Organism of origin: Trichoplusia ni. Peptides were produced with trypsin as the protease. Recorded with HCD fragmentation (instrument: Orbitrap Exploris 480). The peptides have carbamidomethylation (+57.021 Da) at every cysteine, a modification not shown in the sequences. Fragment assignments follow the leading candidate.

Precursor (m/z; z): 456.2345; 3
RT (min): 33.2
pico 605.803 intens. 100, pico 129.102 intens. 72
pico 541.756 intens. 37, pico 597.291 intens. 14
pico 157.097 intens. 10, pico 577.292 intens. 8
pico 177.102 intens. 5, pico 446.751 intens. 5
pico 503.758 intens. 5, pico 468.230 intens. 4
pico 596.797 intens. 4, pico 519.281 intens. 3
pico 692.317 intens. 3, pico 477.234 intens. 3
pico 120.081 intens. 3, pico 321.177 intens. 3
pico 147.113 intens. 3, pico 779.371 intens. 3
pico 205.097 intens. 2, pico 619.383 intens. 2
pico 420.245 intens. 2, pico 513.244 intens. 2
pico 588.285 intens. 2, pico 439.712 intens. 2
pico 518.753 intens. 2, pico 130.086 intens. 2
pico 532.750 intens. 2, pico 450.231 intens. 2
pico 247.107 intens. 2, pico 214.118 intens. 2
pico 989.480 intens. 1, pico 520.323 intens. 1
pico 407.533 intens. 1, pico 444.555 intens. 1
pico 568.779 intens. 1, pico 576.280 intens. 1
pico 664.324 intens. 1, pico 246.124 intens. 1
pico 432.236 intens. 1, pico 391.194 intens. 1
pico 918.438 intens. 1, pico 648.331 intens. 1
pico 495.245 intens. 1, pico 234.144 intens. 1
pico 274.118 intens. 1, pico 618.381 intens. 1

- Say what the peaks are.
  {"y10++": 605.803, "a2+": 129.102, "y10-NH3++": 597.291, "b2+": 157.097, "y9++": 577.292, "int GF-CO": 177.102, "y8++": 503.758, "y10-H2O++": 596.797, "imm. F": 120.081, "y1+": 147.113, "y6+": 779.371, "int GF": 205.097, "y1-NH3+": 130.086, "precursor-H2O+++": 450.231, "b3+": 214.118, "y8-NH3+": 989.480, "y9-NH3++": 568.779, "int GFAR": 432.236, "y7-NH3+": 918.438, "y5+": 648.331, "y8-NH3++": 495.245}

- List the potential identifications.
  1) GVGFARMESREK (0.99)

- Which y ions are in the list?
  y1, y5, y6, y8, y9 and y10.

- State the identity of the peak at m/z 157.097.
  The peak at m/z 157.097 is b2+: the first 2 residues (GV), charge 1+.